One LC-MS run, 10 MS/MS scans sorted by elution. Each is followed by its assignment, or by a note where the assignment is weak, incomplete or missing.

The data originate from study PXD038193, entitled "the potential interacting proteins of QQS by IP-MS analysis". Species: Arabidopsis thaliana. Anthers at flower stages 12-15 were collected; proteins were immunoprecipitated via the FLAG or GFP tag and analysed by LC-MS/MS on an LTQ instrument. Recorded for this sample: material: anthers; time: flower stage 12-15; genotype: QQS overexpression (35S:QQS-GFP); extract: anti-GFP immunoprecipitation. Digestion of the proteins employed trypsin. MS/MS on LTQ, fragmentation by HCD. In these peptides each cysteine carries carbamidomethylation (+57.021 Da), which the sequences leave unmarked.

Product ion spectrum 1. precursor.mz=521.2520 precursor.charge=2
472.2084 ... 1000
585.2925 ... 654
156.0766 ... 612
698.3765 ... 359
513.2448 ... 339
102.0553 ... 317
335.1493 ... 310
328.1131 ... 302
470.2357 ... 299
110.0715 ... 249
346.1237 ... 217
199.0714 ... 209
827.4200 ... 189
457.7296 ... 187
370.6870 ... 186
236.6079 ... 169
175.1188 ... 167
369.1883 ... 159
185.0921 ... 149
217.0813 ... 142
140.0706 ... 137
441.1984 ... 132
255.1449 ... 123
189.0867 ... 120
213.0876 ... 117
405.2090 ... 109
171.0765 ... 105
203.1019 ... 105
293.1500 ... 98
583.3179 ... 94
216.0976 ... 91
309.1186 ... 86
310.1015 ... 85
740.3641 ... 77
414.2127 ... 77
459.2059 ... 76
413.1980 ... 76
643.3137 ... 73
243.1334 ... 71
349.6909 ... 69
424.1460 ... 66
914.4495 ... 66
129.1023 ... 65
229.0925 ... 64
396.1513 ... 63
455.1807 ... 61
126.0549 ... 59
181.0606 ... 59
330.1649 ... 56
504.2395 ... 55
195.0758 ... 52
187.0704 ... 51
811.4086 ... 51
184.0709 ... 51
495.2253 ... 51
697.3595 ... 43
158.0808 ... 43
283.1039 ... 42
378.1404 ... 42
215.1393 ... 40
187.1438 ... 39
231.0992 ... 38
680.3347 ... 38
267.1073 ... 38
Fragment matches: 156.0766 (y1 +H), 255.1449 (y2 +V), 369.1883 (y3 +N), 470.2357 (y4 +T), 583.3179 (y5 +L), 697.3595 (y6 +N), 811.4086 (y7 +N), 231.0992 (b2 +ET), 680.3347 (y6-NH3), 213.0876 (b2-H2O), 328.1131 (b3-NH3), 102.0553 (a1), 203.1019 (a2), 110.0715 (H immonium)
Proposed sequence: ETNNLTNVH (prob. 0.99)
Calculated mass: 1040.4887 Da | Precursor error: +0.7 ppm | Species: Arabidopsis thaliana

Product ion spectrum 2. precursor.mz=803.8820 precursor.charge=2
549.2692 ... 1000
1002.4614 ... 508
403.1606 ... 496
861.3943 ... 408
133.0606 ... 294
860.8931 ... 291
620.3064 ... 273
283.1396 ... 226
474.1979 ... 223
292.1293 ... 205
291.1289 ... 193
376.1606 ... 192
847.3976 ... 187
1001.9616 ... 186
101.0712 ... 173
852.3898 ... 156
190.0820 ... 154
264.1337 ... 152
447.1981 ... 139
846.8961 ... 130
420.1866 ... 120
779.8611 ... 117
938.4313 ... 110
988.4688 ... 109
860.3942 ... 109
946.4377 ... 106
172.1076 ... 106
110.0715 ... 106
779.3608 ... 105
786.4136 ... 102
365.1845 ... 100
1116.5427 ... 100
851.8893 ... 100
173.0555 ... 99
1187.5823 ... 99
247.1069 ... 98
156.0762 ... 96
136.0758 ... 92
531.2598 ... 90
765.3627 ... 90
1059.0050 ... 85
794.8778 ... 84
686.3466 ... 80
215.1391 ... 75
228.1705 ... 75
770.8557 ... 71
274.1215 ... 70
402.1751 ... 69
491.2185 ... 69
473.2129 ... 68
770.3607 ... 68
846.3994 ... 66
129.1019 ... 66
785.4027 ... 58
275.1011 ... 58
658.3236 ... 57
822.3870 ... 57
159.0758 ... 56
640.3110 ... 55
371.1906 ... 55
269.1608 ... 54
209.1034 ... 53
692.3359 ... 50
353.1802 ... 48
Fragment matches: 376.1606 (y3 +HGY), 447.1981 (y4 +A), 946.4377 (y10), 1116.5427 (y12 +LG), 1187.5823 (y13 +A), 658.3236 (y14^2+ +Q), 292.1293 (b2 +QY), 420.1866 (b3 +Q), 491.2185 (b4 +A), 274.1215 (b2-H2O), 275.1011 (b2-NH3), 402.1751 (b3-H2O), 403.1606 (b3-NH3), 473.2129 (b4-H2O), 474.1979 (b4-NH3), 101.0712 (a1), 264.1337 (a2), 794.8778 (parent-H2O^2+), 110.0715 (H immonium), 136.0758 (Y immonium)
Proposed sequence: QYQALGGGANTVAHGY (prob. 0.90)
Calculated mass: 1605.7536 Da | Precursor error: -2.6 ppm | Species: Arabidopsis thaliana

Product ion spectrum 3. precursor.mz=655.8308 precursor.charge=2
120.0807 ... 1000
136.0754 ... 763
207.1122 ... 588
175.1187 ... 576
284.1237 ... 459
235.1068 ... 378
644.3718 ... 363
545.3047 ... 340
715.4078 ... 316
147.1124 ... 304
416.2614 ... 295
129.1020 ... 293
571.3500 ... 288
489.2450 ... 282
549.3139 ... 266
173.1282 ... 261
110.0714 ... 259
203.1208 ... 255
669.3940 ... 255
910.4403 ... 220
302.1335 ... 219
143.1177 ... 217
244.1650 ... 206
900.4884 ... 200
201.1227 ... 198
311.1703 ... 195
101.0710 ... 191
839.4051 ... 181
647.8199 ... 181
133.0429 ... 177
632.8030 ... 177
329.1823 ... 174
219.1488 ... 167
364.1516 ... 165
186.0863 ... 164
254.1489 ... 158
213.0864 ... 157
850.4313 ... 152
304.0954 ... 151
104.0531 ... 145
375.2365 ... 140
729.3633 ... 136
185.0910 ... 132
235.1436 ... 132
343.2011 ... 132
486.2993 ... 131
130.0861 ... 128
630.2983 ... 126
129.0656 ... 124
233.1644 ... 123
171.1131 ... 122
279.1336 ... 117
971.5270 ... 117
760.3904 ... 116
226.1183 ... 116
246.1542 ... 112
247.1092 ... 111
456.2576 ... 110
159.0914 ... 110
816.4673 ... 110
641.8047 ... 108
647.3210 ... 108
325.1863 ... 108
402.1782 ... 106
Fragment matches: 147.1124 (y1 +K), 244.1650 (y2 +P), 669.3940 (y6), 816.4673 (y7 +F), 235.1068 (b2 +YA), 364.1516 (b3 +E), 129.1020 (y1-H2O), 130.0861 (y1-NH3), 207.1122 (a2), 647.3210 (parent-NH3^2+), 311.1703 (internal QVT-H2O), 325.1863 (internal PQV), 329.1823 (internal QVT), 101.0710 (Q immonium), 104.0531 (M immonium), 120.0807 (F immonium), 136.0754 (Y immonium)
Proposed sequence: YAEMFPQVTPK (prob. 0.65)

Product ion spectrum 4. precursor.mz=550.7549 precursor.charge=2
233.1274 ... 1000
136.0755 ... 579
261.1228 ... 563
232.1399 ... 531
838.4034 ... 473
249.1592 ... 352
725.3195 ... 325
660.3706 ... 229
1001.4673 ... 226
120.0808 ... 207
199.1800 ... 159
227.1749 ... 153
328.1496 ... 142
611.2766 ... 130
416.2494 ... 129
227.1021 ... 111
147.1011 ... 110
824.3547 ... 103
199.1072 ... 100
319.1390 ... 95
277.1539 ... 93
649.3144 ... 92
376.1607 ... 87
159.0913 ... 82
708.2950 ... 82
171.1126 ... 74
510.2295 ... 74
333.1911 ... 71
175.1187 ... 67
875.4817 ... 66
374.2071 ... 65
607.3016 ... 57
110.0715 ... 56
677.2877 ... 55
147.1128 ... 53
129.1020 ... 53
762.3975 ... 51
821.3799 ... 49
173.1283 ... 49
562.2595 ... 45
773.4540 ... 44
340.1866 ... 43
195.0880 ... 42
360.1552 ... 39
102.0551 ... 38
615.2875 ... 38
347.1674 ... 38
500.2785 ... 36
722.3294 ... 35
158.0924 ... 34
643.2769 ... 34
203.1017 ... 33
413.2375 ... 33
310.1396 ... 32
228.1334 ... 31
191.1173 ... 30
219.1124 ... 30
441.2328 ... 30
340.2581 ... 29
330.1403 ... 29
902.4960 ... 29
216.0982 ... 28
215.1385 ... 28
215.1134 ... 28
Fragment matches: 319.1390 (y2 +HY), 376.1607 (y3 +G), 562.2595 (y5 +SV), 677.2877 (y6 +D), 824.3547 (y7 +F), 277.1539 (b2 +LY), 330.1403 (y6-H2O^2+), 249.1592 (a2), 110.0715 (H immonium), 120.0808 (F immonium), 136.0755 (Y immonium)
Proposed sequence: LYFDSVGHY (prob. 0.70)

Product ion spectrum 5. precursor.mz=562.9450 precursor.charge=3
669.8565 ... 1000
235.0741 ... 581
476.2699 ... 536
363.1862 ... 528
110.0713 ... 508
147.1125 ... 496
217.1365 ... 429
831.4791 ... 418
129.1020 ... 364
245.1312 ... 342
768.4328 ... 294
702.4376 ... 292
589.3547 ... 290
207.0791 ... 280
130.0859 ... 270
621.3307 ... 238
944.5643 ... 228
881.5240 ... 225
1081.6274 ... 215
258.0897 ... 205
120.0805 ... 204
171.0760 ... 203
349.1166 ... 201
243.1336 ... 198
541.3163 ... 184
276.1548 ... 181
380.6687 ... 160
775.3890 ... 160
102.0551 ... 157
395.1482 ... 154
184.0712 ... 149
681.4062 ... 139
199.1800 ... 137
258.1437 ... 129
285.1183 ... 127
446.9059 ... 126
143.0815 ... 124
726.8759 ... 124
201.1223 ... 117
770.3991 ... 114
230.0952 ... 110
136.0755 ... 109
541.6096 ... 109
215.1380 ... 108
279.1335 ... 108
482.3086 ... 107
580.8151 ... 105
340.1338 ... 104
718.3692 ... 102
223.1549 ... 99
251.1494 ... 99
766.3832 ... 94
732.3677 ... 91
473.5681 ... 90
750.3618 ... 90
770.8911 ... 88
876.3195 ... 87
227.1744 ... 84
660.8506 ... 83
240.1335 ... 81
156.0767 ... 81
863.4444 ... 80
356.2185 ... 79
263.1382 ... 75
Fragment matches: 147.1125 (y1 +K), 276.1548 (y2 +E), 363.1862 (y3 +S), 476.2699 (y4 +L), 589.3547 (y5 +I), 702.4376 (y6 +L), 831.4791 (y7 +E), 944.5643 (y8 +I), 1081.6274 (y9 +H), 541.3163 (y9^2+), 621.3307 (y10^2+ +C), 669.8565 (y11^2+ +P), 446.9059 (y11^3+), 726.8759 (y12^2+ +N), 770.3991 (y13^2+ +S), 235.0741 (b2 +M(ox)S), 349.1166 (b3 +N), 129.1020 (y1-H2O), 130.0859 (y1-NH3), 258.1437 (y2-H2O), 660.8506 (y11-H2O^2+), 718.3692 (y12-NH3^2+), 171.0760 (b2-CH4SO), 285.1183 (b3-CH4SO), 207.0791 (a2), 541.6096 (parent-CH4SO^3+), 199.1800 (internal LI-CO), 201.1223 (internal LS), 215.1380 (internal IE-CO), 223.1549 (internal HI-CO), 227.1744 (internal LI), 230.0952 (internal PC-CO), 243.1336 (internal IE), 251.1494 (internal HI), 258.0897 (internal PC), 356.2185 (internal IEL), 395.1482 (internal PCH), 750.3618 (internal PCHIEL), 102.0551 (E immonium), 110.0713 (H immonium)
Proposed sequence: M(ox)SNPCHIELILSEK (prob. 0.99)
Calculated mass: 1685.8117 Da | Precursor error: +0.9 ppm

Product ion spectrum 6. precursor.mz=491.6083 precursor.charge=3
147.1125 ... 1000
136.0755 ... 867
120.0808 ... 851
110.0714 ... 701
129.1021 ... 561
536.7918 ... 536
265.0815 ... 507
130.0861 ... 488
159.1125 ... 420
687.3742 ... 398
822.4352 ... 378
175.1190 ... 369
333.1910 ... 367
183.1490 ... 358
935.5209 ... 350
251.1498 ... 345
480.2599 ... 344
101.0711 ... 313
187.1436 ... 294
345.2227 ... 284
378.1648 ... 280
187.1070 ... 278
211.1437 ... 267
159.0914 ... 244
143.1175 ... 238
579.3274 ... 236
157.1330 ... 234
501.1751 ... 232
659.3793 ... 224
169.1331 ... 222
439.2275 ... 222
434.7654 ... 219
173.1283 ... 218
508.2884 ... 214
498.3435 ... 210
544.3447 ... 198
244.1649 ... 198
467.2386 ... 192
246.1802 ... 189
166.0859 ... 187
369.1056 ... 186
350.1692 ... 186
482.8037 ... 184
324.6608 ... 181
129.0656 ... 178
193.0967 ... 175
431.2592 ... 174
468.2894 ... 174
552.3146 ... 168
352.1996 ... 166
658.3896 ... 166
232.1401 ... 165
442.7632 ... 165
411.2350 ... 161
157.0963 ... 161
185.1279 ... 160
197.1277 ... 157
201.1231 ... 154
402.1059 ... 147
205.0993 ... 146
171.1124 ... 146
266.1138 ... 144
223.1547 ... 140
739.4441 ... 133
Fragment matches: 147.1125 (y1 +K), 246.1802 (y2 +V), 431.2592 (y4 +AN), 544.3447 (y5 +I), 659.3793 (y6 +D), 822.4352 (y7 +Y), 935.5209 (y8 +L), 536.7918 (y9^2+ +H), 687.3742 (y12^2+ +STL), 187.1070 (b2 +VS), 129.1021 (y1-H2O), 130.0861 (y1-NH3), 159.1125 (a2), 352.1996 (internal TLH), 439.2275 (internal STLH), 110.0714 (H immonium), 136.0755 (Y immonium)
Proposed sequence: VSTLHLYDIANVK (prob. 0.99)
Calculated mass: 1471.8035 Da | Precursor error: -0.3 ppm

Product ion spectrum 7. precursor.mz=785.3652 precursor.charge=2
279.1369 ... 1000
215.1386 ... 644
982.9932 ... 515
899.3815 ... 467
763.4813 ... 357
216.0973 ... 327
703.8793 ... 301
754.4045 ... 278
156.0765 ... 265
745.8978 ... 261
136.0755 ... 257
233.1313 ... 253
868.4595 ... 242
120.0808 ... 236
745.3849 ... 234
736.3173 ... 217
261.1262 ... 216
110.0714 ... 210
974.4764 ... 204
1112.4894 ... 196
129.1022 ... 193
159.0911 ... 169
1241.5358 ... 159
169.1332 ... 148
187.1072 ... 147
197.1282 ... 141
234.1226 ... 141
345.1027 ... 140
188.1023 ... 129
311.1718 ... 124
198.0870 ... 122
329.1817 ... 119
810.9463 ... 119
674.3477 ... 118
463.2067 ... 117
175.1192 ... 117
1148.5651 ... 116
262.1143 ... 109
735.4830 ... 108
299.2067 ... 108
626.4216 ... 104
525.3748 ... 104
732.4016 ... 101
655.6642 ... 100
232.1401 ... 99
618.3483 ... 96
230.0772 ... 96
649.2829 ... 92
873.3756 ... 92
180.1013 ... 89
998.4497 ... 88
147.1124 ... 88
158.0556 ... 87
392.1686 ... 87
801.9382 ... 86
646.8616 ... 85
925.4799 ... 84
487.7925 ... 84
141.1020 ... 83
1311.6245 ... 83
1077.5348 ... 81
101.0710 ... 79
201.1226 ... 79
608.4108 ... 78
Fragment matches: 175.1192 (y1 +R), 232.1401 (y2 +G), 392.1686 (y3 +C), 463.2067 (y4 +A), 649.2829 (y5 +W), 736.3173 (y6 +S), 899.3815 (y7 +Y), 998.4497 (y8 +V), 1112.4894 (y9 +N), 1241.5358 (y10 +E), 216.0973 (b2 +NT), 329.1817 (b3 +L), 198.0870 (b2-H2O), 311.1718 (b3-H2O), 188.1023 (a2), 136.0755 (Y immonium), 159.0911 (W immonium)
Proposed sequence: NTLENVYSWACGR (prob. 0.90)
Calculated mass: 1568.7042 Da | Precursor error: +7.4 ppm

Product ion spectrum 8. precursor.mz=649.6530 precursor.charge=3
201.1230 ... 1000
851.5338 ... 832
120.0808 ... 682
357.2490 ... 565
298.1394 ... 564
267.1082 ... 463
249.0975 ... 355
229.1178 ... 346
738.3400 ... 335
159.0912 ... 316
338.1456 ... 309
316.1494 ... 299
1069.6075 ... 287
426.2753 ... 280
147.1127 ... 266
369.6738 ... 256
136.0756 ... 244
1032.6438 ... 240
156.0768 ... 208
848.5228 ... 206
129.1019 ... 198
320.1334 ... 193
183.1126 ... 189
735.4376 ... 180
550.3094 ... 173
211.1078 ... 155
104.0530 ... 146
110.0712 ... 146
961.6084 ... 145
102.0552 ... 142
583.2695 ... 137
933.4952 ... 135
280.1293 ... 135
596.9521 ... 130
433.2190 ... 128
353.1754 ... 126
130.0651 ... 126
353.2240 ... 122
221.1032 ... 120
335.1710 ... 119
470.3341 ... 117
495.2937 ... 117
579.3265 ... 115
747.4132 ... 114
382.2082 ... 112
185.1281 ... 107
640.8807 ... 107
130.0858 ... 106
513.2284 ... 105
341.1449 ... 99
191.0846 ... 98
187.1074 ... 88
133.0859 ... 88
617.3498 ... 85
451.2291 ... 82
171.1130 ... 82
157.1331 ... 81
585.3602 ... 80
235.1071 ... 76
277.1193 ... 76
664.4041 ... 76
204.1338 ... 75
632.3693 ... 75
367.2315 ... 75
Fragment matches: 156.0768 (y1 +H), 513.2284 (y4 +DLE), 738.3400 (y6 +PQ), 369.6738 (y6^2+), 171.1130 (b2 +IG), 579.3265 (b6), 747.4132 (b8 +PA), 933.4952 (b9 +W), 267.1082 (y2-H2O), 341.1449 (internal PQD), 583.2695 (internal PQDLE), 102.0552 (E immonium), 110.0712 (H immonium), 120.0808 (F immonium), 159.0912 (W immonium)
Proposed sequence: IGIAHSPAWFEPQDLEH (prob. 0.85)
Calculated mass: 1945.9323 Da | Precursor error: +2.5 ppm

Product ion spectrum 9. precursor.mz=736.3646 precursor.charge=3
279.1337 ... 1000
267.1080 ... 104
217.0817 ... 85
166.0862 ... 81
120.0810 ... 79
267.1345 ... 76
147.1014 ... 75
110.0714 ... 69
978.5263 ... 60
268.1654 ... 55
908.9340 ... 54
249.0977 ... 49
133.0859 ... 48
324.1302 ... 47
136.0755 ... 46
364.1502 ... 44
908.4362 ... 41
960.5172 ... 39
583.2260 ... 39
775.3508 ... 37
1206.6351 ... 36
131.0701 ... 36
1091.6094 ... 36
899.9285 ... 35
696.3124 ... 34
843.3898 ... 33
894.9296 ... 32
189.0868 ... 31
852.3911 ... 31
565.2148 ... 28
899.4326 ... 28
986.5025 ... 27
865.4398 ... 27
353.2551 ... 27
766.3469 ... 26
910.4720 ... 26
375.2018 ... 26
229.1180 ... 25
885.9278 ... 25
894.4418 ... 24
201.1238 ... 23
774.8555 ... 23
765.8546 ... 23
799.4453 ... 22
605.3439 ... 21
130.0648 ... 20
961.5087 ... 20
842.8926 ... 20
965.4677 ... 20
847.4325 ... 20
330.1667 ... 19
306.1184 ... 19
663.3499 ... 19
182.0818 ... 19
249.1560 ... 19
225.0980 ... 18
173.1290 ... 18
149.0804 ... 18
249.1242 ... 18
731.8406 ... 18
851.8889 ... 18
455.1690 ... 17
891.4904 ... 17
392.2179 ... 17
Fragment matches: 182.0818 (y1 +Y), 279.1337 (y2 +P), 392.2179 (y3 +I), 267.1080 (b2 +EH), 324.1302 (b3 +G), 455.1690 (b4 +M), 583.2260 (b6 +GA), 696.3124 (b7 +I), 774.8555 (b15^2+), 851.8889 (b17^2+ +PG), 908.4362 (b18^2+ +L), 249.0977 (b2-H2O), 306.1184 (b3-H2O), 565.2148 (b6-H2O), 765.8546 (b15-H2O^2+), 766.3469 (b15-NH3^2+), 842.8926 (b17-H2O^2+), 843.3898 (b17-NH3^2+), 899.4326 (b18-H2O^2+), 899.9285 (b18-NH3^2+), 225.0980 (internal HS), 268.1654 (internal PGL), 110.0714 (H immonium), 136.0755 (Y immonium), 775.3508 (b15^2+ 13C), 852.3911 (b17^2+ 13C), 908.9340 (b18^2+ 13C)
Proposed sequence: EHGMGAICNGIALHSPGLIPY (prob. 0.99)
Calculated mass: 2206.0663 Da | Precursor error: +2.6 ppm

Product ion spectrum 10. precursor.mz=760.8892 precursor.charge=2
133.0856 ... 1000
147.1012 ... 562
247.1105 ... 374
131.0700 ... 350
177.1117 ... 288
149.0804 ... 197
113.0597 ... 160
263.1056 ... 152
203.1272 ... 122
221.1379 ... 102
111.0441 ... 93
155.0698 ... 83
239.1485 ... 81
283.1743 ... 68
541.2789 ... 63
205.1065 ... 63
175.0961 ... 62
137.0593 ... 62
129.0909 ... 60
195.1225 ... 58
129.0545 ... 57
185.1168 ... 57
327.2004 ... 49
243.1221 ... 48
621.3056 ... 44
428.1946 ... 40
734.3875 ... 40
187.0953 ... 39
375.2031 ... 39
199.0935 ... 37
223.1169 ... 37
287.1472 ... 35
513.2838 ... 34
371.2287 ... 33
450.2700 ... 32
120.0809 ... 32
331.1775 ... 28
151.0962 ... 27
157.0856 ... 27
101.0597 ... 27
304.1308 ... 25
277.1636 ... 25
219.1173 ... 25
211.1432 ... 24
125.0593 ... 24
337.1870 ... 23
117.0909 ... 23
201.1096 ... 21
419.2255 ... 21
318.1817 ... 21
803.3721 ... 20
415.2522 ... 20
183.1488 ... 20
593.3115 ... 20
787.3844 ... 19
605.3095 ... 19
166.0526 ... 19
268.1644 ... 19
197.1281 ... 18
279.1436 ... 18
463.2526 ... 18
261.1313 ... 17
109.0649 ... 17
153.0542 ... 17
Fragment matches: 247.1105 (y2 +PM), 787.3844 (y7), 318.1817 (b3 +FAV), 621.3056 (b6 +M(ox)GV), 734.3875 (b7 +I), 593.3115 (a6), 120.0809 (F immonium)
Proposed sequence: FAVM(ox)GVIPLGCLPM (prob. 0.40)